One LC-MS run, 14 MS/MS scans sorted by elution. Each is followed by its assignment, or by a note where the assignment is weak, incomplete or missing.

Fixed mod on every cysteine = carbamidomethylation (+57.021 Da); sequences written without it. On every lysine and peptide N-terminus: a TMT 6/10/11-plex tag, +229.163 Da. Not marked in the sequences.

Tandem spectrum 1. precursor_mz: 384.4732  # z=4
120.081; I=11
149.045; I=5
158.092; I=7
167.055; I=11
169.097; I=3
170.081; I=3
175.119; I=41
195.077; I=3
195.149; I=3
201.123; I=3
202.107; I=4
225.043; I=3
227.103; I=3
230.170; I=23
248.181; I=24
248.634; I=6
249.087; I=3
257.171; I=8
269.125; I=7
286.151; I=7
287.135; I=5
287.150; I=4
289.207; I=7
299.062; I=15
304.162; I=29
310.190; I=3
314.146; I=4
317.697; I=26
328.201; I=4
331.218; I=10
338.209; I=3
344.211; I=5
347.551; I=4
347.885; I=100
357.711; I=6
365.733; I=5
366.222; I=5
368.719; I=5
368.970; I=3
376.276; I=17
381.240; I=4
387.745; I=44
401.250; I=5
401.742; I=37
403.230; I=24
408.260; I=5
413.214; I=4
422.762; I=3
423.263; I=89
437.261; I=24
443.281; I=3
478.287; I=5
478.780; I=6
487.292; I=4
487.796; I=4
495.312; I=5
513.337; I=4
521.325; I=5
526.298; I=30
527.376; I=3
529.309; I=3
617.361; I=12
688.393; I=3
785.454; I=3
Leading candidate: TFRPAAMLIER at M+1 0.90
Protein's organism: Homo sapiens
Marked peaks:
175.119  y1
304.162  y2
331.218  b1
478.287  b2
317.697  b3^2
366.222  b4^2
401.742  b5^2
437.261  b6^2
158.092  y1-NH3
286.151  y2-H2O
287.135  y2-NH3
617.361  b3-NH3
357.711  b4-NH3^2
785.454  b5-NH3
120.081  immonium F
230.170  cleaved tag

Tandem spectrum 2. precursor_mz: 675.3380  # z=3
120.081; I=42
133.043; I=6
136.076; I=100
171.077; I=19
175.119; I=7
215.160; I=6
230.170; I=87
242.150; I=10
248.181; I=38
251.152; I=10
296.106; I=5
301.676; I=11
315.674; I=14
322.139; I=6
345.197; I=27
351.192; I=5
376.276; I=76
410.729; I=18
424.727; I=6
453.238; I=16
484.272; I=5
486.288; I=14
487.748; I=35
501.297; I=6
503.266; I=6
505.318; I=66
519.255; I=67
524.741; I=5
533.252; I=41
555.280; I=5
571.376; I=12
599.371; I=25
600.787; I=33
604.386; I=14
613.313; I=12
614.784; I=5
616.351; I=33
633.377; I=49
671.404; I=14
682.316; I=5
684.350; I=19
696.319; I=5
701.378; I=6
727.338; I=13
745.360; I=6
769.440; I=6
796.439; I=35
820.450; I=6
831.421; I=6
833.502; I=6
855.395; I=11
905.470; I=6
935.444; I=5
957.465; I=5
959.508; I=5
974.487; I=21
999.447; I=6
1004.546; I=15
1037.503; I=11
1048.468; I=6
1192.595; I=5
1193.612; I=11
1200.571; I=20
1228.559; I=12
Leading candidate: RDEAFGCYYQEK 0.98
Protein's organism: Homo sapiens
Marked peaks:
376.276  y1
505.318  y2
633.377  y3
796.439  y4
959.508  y5
501.297  b2
251.152  b2^2
315.674  b3^2
701.378  b4
351.192  b4^2
424.727  b5^2
905.470  b6
453.238  b6^2
533.252  b7^2
1228.559  b8
614.784  b8^2
696.319  b9^2
616.351  y3-NH3
484.272  b2-NH3
242.150  b2-H2O^2
613.313  b3-NH3
684.350  b4-NH3
831.421  b5-NH3
1048.468  b7-NH3
524.741  b7-NH3^2
1200.571  a8
120.081  immonium F
133.043  immonium C(cam)
136.076  immonium Y
230.170  cleaved tag

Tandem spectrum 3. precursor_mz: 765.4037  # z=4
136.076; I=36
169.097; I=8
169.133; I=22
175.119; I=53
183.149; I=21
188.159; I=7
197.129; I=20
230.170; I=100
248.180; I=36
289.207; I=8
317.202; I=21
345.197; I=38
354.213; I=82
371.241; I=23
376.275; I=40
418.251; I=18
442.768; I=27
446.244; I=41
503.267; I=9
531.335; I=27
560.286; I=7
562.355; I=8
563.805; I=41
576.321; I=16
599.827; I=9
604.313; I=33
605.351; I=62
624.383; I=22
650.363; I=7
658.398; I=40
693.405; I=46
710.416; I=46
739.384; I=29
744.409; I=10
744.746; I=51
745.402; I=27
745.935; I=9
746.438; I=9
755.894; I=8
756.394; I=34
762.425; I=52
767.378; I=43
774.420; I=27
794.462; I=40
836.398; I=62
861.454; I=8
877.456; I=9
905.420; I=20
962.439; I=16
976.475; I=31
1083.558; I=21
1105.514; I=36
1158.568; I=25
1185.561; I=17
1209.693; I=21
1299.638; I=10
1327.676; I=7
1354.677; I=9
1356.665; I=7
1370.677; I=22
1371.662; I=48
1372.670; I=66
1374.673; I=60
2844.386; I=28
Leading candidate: STLQDSDEYSNPAPLPLDQHSRK at M+2 0.85
Protein's organism: Homo sapiens
Marked peaks:
376.275  y1
442.768  y5^2
1209.693  y8
605.351  y8^2
710.416  y10^2
745.935  y11^2
794.462  y12^2
1370.677  y22^2
317.202  b1
418.251  b2
531.335  b3
774.420  b5
861.454  b6
976.475  b7
1105.514  b8
289.207  a1
136.076  immonium Y
230.170  cleaved tag
746.438  y11^2 M+1

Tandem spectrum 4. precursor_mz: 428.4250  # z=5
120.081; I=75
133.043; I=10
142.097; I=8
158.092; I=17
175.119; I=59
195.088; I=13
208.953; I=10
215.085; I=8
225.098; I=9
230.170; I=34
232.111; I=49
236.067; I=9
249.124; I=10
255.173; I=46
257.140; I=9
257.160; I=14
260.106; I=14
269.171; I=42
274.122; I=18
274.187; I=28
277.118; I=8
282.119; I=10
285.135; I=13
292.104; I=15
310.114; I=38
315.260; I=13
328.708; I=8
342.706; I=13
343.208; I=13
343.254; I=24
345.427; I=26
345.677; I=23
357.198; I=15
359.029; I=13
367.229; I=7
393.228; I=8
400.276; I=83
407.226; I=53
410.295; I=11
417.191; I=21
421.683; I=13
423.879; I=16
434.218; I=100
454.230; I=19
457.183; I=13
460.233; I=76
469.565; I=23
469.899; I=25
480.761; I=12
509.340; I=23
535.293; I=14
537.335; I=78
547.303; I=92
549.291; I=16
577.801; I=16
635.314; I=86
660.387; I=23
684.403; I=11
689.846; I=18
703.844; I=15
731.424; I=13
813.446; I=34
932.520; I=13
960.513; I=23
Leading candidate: IGHFEFHGDHALLCVR at M+1 0.99
Protein's organism: Homo sapiens
Marked peaks:
175.119  y1
274.187  y2
434.218  y3
547.303  y4
660.387  y5
731.424  y6
343.254  b1
400.276  b2
537.335  b3
269.171  b3^2
684.403  b4
342.706  b4^2
813.446  b5
407.226  b5^2
960.513  b6
480.761  b6^2
549.291  b7^2
577.801  b8^2
635.314  b9^2
423.879  b9^3
703.844  b10^2
469.565  b10^3
158.092  y1-NH3
257.160  y2-NH3
417.191  y3-NH3
315.260  a1
509.340  a3
932.520  a6
195.088  int GH
232.111  int CV-CO
249.124  int FE-CO
257.140  int HF-CO
260.106  int CV
274.122  int LC
277.118  int FE
285.135  int HF
310.114  int HGD
457.183  int FHGD
120.081  immonium F
133.043  immonium C(cam)
230.170  cleaved tag
343.208  b4^2 M+1
469.899  b10^3 M+1

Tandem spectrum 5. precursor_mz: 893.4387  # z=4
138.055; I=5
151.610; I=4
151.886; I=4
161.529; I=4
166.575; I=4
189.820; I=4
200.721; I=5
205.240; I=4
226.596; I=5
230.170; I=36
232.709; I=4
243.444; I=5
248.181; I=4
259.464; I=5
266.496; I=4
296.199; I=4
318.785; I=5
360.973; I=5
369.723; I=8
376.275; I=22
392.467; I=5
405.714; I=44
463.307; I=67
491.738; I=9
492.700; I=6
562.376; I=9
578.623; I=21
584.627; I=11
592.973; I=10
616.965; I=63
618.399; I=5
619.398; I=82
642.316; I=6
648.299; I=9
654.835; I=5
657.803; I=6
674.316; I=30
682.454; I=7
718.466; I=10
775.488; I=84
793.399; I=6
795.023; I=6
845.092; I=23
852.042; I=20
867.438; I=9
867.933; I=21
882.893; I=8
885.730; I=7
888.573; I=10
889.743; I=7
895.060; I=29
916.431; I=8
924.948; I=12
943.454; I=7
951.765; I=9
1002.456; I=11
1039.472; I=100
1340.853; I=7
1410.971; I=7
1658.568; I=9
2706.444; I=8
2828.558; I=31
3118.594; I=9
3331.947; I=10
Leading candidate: SGNCYLDIRPRGDN[+0.9840]GDTACSNEIGVGVSK 0.90
Protein's organism: Homo sapiens
Marked peaks:
376.275  y1
463.307  y2
562.376  y3
619.398  y4
718.466  y5
775.488  y6
888.573  y7
648.299  b4
1039.472  b7
654.835  b9^2
867.438  b13^2
578.623  b13^3
924.948  b14^2
616.965  b14^3
674.316  b16^3
852.042  b21^3
895.060  b22^3
951.765  b24^3
916.431  b14-NH3^2
1002.456  b16-NH3^2
230.170  cleaved tag

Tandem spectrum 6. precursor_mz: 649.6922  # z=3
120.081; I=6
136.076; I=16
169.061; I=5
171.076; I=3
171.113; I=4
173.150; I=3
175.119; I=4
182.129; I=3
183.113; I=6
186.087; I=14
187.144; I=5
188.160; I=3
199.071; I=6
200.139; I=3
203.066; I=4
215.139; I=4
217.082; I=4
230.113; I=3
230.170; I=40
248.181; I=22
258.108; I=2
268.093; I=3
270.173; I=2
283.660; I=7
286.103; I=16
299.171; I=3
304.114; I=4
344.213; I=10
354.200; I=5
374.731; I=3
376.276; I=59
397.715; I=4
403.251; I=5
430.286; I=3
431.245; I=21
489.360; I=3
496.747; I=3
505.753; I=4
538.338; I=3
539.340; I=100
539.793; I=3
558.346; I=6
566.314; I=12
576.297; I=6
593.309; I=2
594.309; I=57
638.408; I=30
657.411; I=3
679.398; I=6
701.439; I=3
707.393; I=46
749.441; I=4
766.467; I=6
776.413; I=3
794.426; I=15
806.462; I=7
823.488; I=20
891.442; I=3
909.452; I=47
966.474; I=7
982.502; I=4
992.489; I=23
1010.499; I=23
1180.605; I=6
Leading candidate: NSYISDTLGQVYK at M+1 0.99
Marked peaks:
376.276  y1
539.340  y2
270.173  y2^2
638.408  y3
766.467  y4
823.488  y5
344.213  b1
431.245  b2
594.309  b3
707.393  b4
794.426  b5
909.452  b6
1010.499  b7
1180.605  b9
749.441  y4-NH3
806.462  y5-NH3
576.297  b3-H2O
776.413  b5-H2O
891.442  b6-H2O
992.489  b7-H2O
403.251  a2
566.314  a3
679.398  a4
982.502  a7
171.113  int LG
186.087  int GQ
187.144  int TL-CO
199.071  int DT-H2O
203.066  int SD
215.139  int TL
217.082  int DT
286.103  int SDT-H2O
299.171  int LGQ
304.114  int SDT
136.076  immonium Y
230.170  cleaved tag

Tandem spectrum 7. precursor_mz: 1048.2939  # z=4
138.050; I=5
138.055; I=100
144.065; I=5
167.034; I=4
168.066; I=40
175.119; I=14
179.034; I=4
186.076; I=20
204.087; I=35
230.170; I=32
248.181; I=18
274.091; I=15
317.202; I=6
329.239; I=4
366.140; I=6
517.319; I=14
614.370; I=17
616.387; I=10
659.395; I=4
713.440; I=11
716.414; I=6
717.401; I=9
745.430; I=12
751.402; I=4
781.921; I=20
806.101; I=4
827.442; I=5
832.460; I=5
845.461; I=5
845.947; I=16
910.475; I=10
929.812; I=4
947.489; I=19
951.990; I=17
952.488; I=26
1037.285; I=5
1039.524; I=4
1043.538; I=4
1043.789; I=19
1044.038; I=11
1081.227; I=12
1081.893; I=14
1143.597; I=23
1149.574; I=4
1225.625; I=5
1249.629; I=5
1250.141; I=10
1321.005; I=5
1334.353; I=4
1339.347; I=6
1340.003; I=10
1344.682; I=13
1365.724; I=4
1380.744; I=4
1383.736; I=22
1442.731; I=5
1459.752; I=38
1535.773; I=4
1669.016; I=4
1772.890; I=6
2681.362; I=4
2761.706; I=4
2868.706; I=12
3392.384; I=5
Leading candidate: SSLVESDKEEQPDFLPRPTDGAASELSSIQNLNR at M+2 0.90
Protein's organism: Homo sapiens
Marked peaks:
175.119  y1
1459.752  y14
1772.890  y17
1143.597  y21^2
1249.629  y23^2
1081.227  y27^3
317.202  b1
517.319  b3
616.387  b4
745.430  b5
832.460  b6
947.489  b7
717.401  b9^2
781.921  b10^2
845.947  b11^2
951.990  b13^2
806.101  b17^3
910.475  b20^3
827.442  y7-NH3
1043.538  prec-NH3^4
230.170  cleaved tag
952.488  b13^2 M+1
1043.789  prec-NH3^4 M+1
1044.038  prec-NH3^4 M+2
1250.141  y23^2 M+1

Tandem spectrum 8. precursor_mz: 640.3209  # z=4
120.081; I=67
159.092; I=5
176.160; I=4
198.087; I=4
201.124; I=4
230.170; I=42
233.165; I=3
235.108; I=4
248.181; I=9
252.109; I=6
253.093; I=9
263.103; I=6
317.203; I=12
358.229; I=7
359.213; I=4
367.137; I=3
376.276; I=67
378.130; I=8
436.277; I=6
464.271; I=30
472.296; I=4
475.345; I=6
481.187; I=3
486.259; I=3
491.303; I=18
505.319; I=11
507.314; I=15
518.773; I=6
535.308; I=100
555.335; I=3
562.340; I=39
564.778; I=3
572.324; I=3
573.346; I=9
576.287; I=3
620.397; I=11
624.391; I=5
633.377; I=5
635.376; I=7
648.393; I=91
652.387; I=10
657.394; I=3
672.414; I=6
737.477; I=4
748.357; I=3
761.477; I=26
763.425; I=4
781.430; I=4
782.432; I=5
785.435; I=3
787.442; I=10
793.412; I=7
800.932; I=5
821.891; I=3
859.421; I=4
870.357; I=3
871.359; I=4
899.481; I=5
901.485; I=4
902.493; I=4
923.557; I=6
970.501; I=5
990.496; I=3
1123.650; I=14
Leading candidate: SFALLFDDIDHNM[+15.9949]CAADK at M+1 0.98
Protein's organism: Homo sapiens
Marked peaks:
376.276  y1
491.303  y2
562.340  y3
633.377  y4
793.412  y5
317.203  b1
464.271  b2
535.308  b3
648.393  b4
761.477  b5
436.277  a2
507.314  a3
620.397  a4
235.108  int FD-CO
252.109  int HN
253.093  int DH
263.103  int FD
367.137  int DHN
378.130  int FDD
120.081  immonium F
230.170  cleaved tag

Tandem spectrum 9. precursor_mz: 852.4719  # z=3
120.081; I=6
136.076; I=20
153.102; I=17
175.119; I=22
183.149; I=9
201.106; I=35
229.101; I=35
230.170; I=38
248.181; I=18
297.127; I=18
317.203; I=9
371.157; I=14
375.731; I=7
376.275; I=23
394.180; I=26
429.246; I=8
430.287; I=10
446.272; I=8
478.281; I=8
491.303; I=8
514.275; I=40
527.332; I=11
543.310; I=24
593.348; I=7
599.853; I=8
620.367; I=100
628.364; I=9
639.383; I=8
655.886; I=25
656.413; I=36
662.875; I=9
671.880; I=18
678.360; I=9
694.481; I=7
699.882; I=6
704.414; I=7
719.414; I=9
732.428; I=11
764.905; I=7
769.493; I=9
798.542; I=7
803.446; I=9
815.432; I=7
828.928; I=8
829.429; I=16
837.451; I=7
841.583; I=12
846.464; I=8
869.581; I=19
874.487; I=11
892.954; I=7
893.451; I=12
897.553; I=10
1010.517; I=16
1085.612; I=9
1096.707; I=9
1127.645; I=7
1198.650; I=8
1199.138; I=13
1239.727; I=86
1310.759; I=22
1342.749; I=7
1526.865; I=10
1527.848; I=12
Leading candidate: SIYRYDLASGATEQLPLTGLR at M+2 0.99
Protein's organism: Homo sapiens
Marked peaks:
175.119  y1
446.272  y4
656.413  y6
769.493  y7
897.553  y8
1127.645  y10
599.853  y11^2
628.364  y12^2
1342.749  y13
671.880  y13^2
1526.865  y15
317.203  b1
430.287  b2
593.348  b3
514.275  b6^2
678.360  b10^2
828.928  b13^2
892.954  b14^2
429.246  y4-NH3
639.383  y6-NH3
662.875  y13-H2O^2
732.428  b4-NH3
1010.517  b6-NH3
136.076  immonium Y
230.170  cleaved tag
829.429  b13^2 M+1
893.451  b14^2 M+1

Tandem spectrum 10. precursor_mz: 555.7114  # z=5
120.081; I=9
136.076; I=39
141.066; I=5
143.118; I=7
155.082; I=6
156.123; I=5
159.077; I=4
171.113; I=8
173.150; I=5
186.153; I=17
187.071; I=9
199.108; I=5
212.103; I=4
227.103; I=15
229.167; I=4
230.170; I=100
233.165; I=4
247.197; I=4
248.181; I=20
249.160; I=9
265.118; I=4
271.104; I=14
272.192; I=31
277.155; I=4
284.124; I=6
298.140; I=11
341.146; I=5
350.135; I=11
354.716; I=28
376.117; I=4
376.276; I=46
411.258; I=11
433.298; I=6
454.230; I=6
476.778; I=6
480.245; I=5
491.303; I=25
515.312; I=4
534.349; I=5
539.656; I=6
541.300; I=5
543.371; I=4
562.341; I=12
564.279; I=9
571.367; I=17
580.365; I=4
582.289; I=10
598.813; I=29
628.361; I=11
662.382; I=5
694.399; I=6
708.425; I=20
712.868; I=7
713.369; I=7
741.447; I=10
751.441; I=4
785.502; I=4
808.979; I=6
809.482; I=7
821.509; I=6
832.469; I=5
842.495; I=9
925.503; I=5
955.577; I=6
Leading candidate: LGGPEAGLGEYLFERLTLKHD at M+1 0.90
Protein's organism: Homo sapiens
Marked peaks:
271.104  y2
628.361  y3
741.447  y4
842.495  y5
955.577  y6
694.399  y9^2
832.469  y11^2
925.503  y13^2
120.081  immonium F
136.076  immonium Y
230.170  cleaved tag

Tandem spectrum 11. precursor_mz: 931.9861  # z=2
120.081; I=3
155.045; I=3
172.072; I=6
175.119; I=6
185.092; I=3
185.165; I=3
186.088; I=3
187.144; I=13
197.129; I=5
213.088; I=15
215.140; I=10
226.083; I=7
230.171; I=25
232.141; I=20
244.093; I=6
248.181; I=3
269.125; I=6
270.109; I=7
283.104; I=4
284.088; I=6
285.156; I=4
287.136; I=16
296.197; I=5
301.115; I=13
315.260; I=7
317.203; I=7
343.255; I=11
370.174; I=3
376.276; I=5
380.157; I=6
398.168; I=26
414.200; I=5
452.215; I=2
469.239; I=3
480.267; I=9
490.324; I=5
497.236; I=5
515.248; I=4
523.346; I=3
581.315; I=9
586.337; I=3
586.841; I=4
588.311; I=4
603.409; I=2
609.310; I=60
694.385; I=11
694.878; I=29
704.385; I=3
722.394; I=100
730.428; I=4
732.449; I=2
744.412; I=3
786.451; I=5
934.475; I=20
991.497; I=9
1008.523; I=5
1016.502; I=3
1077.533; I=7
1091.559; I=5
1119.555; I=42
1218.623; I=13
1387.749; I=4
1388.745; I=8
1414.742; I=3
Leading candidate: IFLEDDDVAAVVDGR 0.80
Marked peaks:
175.119  y1
232.141  y2
786.451  y8
1016.502  y10
343.255  b1
490.324  b2
603.409  b3
732.449  b4
1077.533  b7
315.260  a1
120.081  immonium F
230.171  cleaved tag

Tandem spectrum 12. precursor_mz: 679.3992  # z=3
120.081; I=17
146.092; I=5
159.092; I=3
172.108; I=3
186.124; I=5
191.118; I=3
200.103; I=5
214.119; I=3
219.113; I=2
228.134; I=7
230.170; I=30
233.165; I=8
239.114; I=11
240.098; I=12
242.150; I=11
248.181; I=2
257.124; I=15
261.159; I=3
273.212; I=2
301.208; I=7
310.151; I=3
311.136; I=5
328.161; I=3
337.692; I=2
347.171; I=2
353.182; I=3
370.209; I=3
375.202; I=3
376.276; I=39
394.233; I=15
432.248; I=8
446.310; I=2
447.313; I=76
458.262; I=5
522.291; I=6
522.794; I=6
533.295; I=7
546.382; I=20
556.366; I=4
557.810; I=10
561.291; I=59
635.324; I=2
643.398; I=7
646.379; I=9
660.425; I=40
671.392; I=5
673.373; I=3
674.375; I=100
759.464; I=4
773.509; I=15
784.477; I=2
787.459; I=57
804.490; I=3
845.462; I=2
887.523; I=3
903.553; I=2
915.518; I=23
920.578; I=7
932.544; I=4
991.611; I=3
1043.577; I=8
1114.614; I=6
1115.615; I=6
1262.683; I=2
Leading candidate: AMEIIQQAFINVAK at M+2 0.99
Protein's organism: Homo sapiens
Marked peaks:
376.276  y1
447.313  y2
546.382  y3
660.425  y4
773.509  y5
920.578  y6
991.611  y7
301.208  b1
432.248  b2
561.291  b3
674.375  b4
787.459  b5
915.518  b6
1043.577  b7
1114.614  b8
643.398  y4-NH3
903.553  y6-NH3
273.212  a1
533.295  a3
646.379  a4
759.464  a5
887.523  a6
172.108  int QA-CO
186.124  int NV-CO
191.118  int AF-CO
200.103  int QA
214.119  int NV
219.113  int AF
228.134  int IN
233.165  int FI-CO
242.150  int IQ
257.124  int QQ
261.159  int FI
328.161  int QQA
347.171  int QAF
370.209  int IQQ
375.202  int FIN
120.081  immonium F
230.170  cleaved tag
1115.615  b8 M+1

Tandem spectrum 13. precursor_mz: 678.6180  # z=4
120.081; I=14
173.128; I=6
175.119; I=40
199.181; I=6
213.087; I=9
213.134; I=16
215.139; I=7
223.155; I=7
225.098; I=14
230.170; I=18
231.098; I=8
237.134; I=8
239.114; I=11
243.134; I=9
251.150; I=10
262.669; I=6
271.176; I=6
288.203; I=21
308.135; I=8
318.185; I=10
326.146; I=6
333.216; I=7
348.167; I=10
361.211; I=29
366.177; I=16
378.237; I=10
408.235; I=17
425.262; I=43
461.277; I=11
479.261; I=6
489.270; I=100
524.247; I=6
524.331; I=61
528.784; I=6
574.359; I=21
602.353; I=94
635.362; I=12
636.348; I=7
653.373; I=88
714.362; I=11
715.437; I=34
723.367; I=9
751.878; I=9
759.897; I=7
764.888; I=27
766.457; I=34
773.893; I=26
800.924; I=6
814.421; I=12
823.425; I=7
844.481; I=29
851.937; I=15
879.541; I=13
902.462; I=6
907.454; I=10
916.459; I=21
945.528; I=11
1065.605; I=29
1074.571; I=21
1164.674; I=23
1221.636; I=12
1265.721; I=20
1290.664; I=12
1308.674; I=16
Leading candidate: MQLLETEFSHTVGELIEVHLR at M+1 0.99
Protein's organism: Homo sapiens
Marked peaks:
175.119  y1
288.203  y2
425.262  y3
213.134  y3^2
524.331  y4
262.669  y4^2
653.373  y5
766.457  y6
879.541  y7
1065.605  y9
1164.674  y10
1265.721  y11
361.211  b1
489.270  b2
602.353  b3
715.437  b4
844.481  b5
945.528  b6
1074.571  b7
1221.636  b8
1308.674  b9
723.367  b10^2
773.893  b11^2
823.425  b12^2
851.937  b13^2
916.459  b14^2
271.176  y2-NH3
408.235  y3-NH3
635.362  y5-H2O
636.348  y5-NH3
318.185  y5-H2O^2
1290.664  b9-H2O
714.362  b10-H2O^2
764.888  b11-H2O^2
814.421  b12-H2O^2
907.454  b14-H2O^2
333.216  a1
461.277  a2
574.359  a3
213.087  int ET-H2O
215.139  int LE-CO
223.155  int HL-CO
225.098  int SH
231.098  int ET
237.134  int VH
239.114  int HT
243.134  int LE
251.150  int HL
308.135  int SHT-H2O
326.146  int SHT
348.167  int EVH-H2O
366.177  int EVH
479.261  int IEVH
120.081  immonium F
230.170  cleaved tag

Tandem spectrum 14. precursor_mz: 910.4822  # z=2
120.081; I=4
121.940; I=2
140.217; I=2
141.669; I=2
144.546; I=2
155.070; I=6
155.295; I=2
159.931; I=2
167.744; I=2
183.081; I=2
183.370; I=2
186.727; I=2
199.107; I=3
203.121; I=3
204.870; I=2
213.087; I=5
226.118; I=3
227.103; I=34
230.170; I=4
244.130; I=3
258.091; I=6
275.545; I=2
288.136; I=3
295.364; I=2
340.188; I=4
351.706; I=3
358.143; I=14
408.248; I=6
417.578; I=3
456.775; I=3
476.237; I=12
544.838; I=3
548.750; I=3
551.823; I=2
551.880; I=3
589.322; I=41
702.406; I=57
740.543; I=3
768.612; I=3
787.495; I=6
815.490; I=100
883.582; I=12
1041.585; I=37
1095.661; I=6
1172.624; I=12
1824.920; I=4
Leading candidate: DMIILPEMVGSMVGV 0.90
Protein's organism: Homo sapiens
Marked peaks:
476.237  b2
589.322  b3
702.406  b4
815.490  b5
1041.585  b7
1172.624  b8
787.495  a5
199.107  int PE-CO
226.118  int VGS-H2O
227.103  int PE
244.130  int VGS
288.136  int MVG
340.188  int LPE
358.143  int PEM
230.170  cleaved tag

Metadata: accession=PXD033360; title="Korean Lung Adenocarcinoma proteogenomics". Organism: Homo sapiens. Sample conditions: material: lung tissue; clinical group: never-smoker lung adenocarcinoma without EGFR or ALK alteration; extract: tryptic peptides, high-pH reversed-phase fraction, global proteome; fraction: 5. The proteins were cleaved with trypsin. Fragmentation by HCD; spectra measured on Q Exactive.